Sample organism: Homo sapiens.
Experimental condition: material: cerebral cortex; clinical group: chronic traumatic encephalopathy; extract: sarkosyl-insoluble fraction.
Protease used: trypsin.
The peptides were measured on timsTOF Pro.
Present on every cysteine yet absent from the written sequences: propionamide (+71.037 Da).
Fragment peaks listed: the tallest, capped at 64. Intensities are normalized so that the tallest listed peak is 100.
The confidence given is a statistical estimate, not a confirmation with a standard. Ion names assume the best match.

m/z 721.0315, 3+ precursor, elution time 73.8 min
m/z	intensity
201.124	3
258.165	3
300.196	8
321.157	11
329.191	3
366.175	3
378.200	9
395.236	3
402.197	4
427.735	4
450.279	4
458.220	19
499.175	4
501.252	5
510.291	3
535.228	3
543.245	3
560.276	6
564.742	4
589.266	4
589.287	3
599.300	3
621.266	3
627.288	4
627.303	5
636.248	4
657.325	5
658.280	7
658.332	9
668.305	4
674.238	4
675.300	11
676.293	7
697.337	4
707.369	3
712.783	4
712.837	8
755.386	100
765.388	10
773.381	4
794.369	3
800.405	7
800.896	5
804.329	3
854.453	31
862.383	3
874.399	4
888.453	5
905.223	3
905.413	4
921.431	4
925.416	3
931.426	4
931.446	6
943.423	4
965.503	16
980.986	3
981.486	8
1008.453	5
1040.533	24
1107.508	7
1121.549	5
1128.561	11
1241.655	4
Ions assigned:
y6+: 755.386
y7+: 854.453
y8+: 1040.533
y3+: 458.220
y2+: 321.157
y6++: 378.200
y5+: 658.332
b3+: 300.196
y14++: 800.405
y16++: 931.446
b11+: 1121.549
b10+: 1008.453
int(SSNL): 402.197
y7++: 427.735
b2+: 201.124
y17++: 980.986
Best match: TVVFDTGSSNLWVPSIHCK - 99%
Modified residues: only the fixed ones
Elemental formula: C97H149N25O29S
Calculated mass: 2160.0674 Da
Intensity explained: 51%
Cleavages seen: 10 of 18
Order not shown by the fragments: T1-V2, F4-D5, T6-N10, S15-I16, C18-K19